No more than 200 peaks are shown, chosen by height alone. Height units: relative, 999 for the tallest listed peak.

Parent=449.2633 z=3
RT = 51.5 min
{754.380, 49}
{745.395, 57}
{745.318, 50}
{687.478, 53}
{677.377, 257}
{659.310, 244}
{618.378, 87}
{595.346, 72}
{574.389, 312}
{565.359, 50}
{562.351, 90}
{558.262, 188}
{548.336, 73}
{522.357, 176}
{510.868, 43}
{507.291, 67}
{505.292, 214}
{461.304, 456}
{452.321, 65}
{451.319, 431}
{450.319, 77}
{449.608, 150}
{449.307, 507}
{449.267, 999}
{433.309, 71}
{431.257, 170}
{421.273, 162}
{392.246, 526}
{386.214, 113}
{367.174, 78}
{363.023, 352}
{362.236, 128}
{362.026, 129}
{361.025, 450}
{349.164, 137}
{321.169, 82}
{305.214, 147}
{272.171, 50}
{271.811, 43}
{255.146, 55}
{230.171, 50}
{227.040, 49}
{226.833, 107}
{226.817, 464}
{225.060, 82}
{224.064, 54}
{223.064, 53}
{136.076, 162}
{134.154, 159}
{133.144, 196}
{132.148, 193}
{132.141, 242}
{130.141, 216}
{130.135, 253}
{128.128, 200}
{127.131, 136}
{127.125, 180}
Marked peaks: 272.171 y2, 386.214 y3, 558.262 y5, 659.310 y6, 362.236 b1, 461.304 b2, 574.389 b3, 687.478 b4, 255.146 y2-NH3, 754.380 y7-H2O, 433.309 a2, 305.214 intact tag, 127.125 reporter, 127.131 reporter, 128.128 reporter, 130.135 reporter, 130.141 reporter, 132.141 reporter, 132.148 reporter, 133.144 reporter, 134.154 reporter
Likeliest peptide: (+304.21)-GVILTGDNPR
Probability: 0.99
Alternative assignments: none
Monoisotopic mass: 1344.7686 Da
Matched intensity: 35%
Bond coverage: 7 of 9
Neutral mass: 1344.768 Da
Residues the ladder does not order: G6-D7, P9-R10

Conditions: Proteolytic enzyme: trypsin. Acquisition instrument: Orbitrap Fusion Lumos.